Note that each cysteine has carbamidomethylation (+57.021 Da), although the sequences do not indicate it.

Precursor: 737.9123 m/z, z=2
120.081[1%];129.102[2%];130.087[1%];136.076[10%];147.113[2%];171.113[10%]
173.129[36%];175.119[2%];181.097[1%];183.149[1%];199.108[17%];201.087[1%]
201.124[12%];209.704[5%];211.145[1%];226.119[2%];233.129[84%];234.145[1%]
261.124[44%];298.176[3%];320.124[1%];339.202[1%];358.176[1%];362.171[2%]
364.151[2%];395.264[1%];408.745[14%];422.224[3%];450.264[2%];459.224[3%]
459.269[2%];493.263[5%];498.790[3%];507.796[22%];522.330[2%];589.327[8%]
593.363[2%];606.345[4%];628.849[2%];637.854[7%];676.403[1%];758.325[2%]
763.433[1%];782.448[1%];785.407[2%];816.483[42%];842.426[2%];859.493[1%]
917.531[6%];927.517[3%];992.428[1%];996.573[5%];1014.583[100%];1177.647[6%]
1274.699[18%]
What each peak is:
ion	m/z
y1-H2O	129.10
y1-NH3	130.09
imm(Y)	136.08
y1	147.11
int. PT-CO	171.11
a2	173.13
int. PT-H2O	181.10
int. PL-CO	183.15
int. PT	199.11
b2	201.12
int. PL	211.15
int. PY-CO	233.13
y2	234.15
int. PY	261.12
b3	298.18
int. PYP	358.18
int. YPT	362.17
int. PLLA	395.26
y8++	408.75
y4	422.22
y9-H2O++	450.26
int. PYPT	459.22
y9++	459.27
y5	493.26
y10-H2O++	498.79
y10++	507.80
int. PTPLL	522.33
y11++	589.33
int. PTPLLA	593.36
y6	606.35
y12-H2O++	628.85
y12++	637.85
y8	816.48
y9	917.53
y10-H2O	996.57
y10	1014.58
y11	1177.65
y12	1274.70
Sequences that fit:
1) TVPYPTPLLATSSK 99%
Chemical formula: C68H111N15O21; Error: +1.5 ppm; Explained intensity: 94%; Backbone bonds with an ion: 10 of 13; Taxon: Synechocystis sp.; Neutral mass: 1473.810 Da

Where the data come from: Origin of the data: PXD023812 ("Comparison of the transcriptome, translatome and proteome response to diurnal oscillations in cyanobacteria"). This one is from Synechocystis sp. PCC 6803 substr. GT-I. The study asks why oscillating transcription under day-night cycles does not translate into oscillating protein levels in cyanobacteria. Synechocystis sp. PCC 6803 was grown in a turbidostat photobioreactor under an artificial sinusoidal day-night light regime and sampled at five diurnal time points in duplicate. The runs are the shotgun proteomics layer of a transcriptome, translatome and proteome comparison. Sample details: strain: PCC 6803 substrain GT-I; material: cells; medium: BG-11; setting: turbidostat photobioreactor, artificial day-night light regime, 7% CO2. Enzymatic digestion was performed using trypsin. Setup: Q Exactive HF, HCD.